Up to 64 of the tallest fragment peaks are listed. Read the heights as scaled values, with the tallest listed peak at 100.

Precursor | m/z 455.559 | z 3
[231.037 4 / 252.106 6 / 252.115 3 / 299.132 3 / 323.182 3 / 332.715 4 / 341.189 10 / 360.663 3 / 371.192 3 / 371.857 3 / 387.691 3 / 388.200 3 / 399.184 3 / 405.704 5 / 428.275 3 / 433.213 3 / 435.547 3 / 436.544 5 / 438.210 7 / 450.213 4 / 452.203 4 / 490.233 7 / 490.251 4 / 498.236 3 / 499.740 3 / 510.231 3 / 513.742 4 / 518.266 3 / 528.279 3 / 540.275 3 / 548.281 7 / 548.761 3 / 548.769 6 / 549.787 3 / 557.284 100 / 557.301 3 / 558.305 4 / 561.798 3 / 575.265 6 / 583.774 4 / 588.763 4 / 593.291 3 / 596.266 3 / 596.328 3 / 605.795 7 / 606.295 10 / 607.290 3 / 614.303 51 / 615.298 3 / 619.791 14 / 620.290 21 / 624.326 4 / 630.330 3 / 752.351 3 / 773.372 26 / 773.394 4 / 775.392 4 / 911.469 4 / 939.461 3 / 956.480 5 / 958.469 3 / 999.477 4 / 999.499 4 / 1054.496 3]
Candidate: HNPSRPWWER
Confidence: 0.90
Mods: none
Monoisotopic mass: 1363.6534 Da
Backbone bonds with an ion: 4 of 9
Observed mass: 1363.655 Da
Order not shown by the fragments: P3-R5, P6-W7, W8-R10
Annotated peaks:
- y_3, 490.233
- y_5, 773.372
- y_8++, 557.284
- y_8+++, 371.857
- y_9++, 614.303
- b_2, 252.106
- b_7++, 438.210
- y_6-H2O, 911.469
- y_7-NH3, 999.477
- y_7-H2O++, 499.740
- y_8-H2O++, 548.281
- y_8-NH3++, 548.769
- y_9-NH3++, 605.795
- b_5-NH3, 575.265
- internal-NPS, 299.132
- internal-PSR-H2O, 323.182
- internal-PSR, 341.189
- y_9-NH3++ isotope, 606.295

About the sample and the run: Biological source: Mus musculus. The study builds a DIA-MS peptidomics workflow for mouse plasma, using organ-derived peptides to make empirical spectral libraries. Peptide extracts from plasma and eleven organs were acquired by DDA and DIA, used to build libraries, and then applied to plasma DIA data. Recorded for this sample: material: pancreas; extract: endogenous peptide extract. Sample preparation did not include digestion with a protease. Instrument of acquisition: timsTOF HT.